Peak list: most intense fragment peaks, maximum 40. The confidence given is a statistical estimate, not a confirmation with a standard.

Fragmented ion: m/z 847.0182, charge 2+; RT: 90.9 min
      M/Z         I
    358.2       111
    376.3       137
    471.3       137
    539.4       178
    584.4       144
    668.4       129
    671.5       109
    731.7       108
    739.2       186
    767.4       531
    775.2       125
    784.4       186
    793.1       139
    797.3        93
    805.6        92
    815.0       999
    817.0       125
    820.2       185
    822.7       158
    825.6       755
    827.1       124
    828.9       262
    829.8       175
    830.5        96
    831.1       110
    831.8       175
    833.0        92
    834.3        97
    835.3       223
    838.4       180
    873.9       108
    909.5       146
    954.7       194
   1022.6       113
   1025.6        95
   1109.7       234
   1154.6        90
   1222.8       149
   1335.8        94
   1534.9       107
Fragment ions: 376.3 -> y1, 539.4 -> y2, 668.4 -> y3, 909.5 -> y5, 1022.6 -> y6, 1109.7 -> y7, 1222.8 -> y8, 1335.8 -> y9, 358.2 -> b1, 471.3 -> b2, 584.4 -> b3, 671.5 -> b4, 784.4 -> b5, 954.7 -> b6, 1025.6 -> b7, 1154.6 -> b8
Sequence: (tmt)-QLLSLK(ac)AEYK(tmt)
Probability correct: 99%
Mods: a TMT 6/10/11-plex tag on the N-terminus, acetylation on K6 and a TMT 6/10/11-plex tag on K10 | Calculated mass: 1692.0228 Da | Error: -0.5 ppm | Explained intensity: 30% | Cleavages seen: 9 of 9 | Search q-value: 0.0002 | Neutral mass: 1692.022 Da | Order taken from the database: none

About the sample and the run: Biological source: Homo sapiens. Conditions of this sample: material: cells; health: high grade serous ovarian cancer; extract: acetyl-lysine peptide enrichment (acetylome); multiplexed conditions: cell line pairs (platinum-sensitive and resistant), carboplatin 8 h, 24 h or vehicle, plus bridge channel. Enzyme used for proteolysis: trypsin. Acquisition: CID on Orbitrap Fusion. Fragment m/z values are accurate only to about 0.5.